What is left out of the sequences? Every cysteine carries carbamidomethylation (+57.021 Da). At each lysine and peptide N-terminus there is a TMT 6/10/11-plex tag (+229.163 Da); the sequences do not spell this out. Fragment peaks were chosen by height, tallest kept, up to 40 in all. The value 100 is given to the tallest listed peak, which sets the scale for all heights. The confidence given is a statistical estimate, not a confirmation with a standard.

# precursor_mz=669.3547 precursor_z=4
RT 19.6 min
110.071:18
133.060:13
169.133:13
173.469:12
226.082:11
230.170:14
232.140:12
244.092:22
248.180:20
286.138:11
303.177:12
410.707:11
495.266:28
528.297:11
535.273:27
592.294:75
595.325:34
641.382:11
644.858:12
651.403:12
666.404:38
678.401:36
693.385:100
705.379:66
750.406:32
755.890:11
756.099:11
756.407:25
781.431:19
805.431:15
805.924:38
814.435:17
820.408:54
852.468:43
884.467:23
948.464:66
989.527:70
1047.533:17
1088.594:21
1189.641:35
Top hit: M[Oxidation]SAGLDQVQNPVTVHADHLIAGR (secure)
Calculated mass: 2673.3860 Da; Matched intensity: 86%; Bond coverage: 17 of 22; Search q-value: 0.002; From protein: Aconitate hydratase, mitochondrial (CTHT_0048840, G0SB45); Taxon: Chaetomium thermophilum; Order not shown by the fragments: M1-A3, H18-I20, G22-R23
Peak labels:
110.071:18 "imm(H)"
133.060:13 "unknown"
169.133:13 "unknown"
173.469:12 "unknown"
226.082:11 "unknown"
230.170:14 "whole tag"
232.140:12 "y2+"
244.092:22 "int(DQ)"
248.180:20 "unknown"
286.138:11 "int(GLD)"
303.177:12 "y3+"
410.707:11 "unknown"
495.266:28 "y9++"
528.297:11 "b4-CH4SO+"
535.273:27 "b3+"
592.294:75 "b4+"
595.325:34 "y11++"
641.382:11 "b5-CH4SO+"
644.858:12 "y12++"
651.403:12 "unknown"
666.404:38 "y6+"
678.401:36 "unknown"
693.385:100 "y13++"
705.379:66 "b5+"
750.406:32 "y14++"
755.890:11 "unknown"
756.099:11 "unknown"
756.407:25 "b6-CH4SO+"
781.431:19 "y7+"
805.431:15 "y15-H2O++"
805.924:38 "y15-NH3++"
814.435:17 "y15++"
820.408:54 "b6+"
852.468:43 "y8+"
884.467:23 "b7-CH4SO+"
948.464:66 "b7+"
989.527:70 "y9+"
1047.533:17 "b8+"
1088.594:21 "y10+"
1189.641:35 "y11+"

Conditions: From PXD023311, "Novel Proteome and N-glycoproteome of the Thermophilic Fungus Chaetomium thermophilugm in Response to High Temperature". The sample was prepared from Thermochaetoides thermophila. Sample conditions: strain: CGMCC 3.17990; material: mycelium; medium: CCM medium; time: 3 days growth; temperature: 30, 50 and 55 °C mixed in one TMT set; fraction: 4. Protease: trypsin. Mass spectrometer: Q Exactive Plus. Fragmentation method: HCD.